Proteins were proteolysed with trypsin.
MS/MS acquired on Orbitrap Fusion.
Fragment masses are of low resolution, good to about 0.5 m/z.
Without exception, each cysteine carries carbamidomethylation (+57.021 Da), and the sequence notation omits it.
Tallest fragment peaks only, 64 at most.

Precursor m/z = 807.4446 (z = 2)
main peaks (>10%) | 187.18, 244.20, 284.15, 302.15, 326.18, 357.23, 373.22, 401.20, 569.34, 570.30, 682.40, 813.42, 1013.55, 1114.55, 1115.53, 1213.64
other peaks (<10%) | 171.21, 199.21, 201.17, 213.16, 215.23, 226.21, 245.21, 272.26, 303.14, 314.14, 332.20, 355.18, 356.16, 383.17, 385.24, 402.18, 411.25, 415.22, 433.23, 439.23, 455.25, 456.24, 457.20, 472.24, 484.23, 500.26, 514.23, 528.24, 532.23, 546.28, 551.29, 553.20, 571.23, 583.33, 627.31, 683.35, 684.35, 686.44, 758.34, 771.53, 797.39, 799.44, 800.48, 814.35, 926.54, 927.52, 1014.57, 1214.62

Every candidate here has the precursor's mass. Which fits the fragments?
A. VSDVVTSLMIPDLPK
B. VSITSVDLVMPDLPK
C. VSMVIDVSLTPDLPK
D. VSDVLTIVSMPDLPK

Option A. Matches (b and y ions) = 15 for A, 11 for B, 6 for C and 12 for D.

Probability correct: 99%
Annotation: 187.18 b2, 226.21 y2-H2O, 244.20 y2, 284.15 b3-H2O, 302.15 b3, 357.23 y3, 373.22 a4, 383.17 b4-H2O, 401.20 b4, 402.18 b4 M+1, 455.25 y4-NH3, 500.26 b5, 551.29 y5-H2O, 569.34 y5, 570.30 y5 M+1, 583.33 b6-H2O, 682.40 y6, 683.35 y6 M+1, 813.42 y7, 814.35 y7 M+1, 926.54 y8, 927.52 y8 M+1, 1013.55 y9, 1014.57 y9 M+1, 1114.55 y10, 1115.53 y10 M+1, 1213.64 y11, 1214.62 y11 M+1